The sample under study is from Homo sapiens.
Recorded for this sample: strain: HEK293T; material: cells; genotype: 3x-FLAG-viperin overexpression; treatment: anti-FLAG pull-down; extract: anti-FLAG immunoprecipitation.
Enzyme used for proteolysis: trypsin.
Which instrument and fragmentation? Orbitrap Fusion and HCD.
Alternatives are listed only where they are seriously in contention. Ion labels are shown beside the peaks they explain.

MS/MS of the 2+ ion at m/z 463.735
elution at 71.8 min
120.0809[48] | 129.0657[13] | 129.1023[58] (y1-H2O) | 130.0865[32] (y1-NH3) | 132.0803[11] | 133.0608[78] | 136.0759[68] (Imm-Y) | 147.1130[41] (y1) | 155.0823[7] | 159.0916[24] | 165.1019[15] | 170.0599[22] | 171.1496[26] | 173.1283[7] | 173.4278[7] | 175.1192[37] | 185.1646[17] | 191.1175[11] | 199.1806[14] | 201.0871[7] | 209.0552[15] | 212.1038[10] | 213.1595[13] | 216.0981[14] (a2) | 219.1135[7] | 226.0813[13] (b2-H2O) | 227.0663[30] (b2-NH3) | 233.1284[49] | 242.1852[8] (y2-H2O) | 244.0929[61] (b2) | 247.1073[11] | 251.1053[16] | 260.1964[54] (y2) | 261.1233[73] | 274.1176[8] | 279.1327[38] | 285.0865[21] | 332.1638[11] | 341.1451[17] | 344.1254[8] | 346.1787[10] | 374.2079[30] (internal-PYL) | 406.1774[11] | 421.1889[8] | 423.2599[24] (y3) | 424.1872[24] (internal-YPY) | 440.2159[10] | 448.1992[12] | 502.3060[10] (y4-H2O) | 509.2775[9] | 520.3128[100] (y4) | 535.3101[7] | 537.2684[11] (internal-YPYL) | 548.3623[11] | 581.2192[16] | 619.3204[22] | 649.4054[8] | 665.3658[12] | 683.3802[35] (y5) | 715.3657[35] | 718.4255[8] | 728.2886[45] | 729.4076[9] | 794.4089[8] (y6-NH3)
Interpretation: DQYPYLK
Posterior probability: 99%
Chemical formula: C44H63N9O13 | Monoisotopic mass: 925.4545 Da | Bond coverage: 5 of 6 | Protein: Perilipin-2 (PLIN2, Q99541) | Location: 38-44 | Precursor neutral mass: 925.455 Da | Order taken from the database: D1-Q2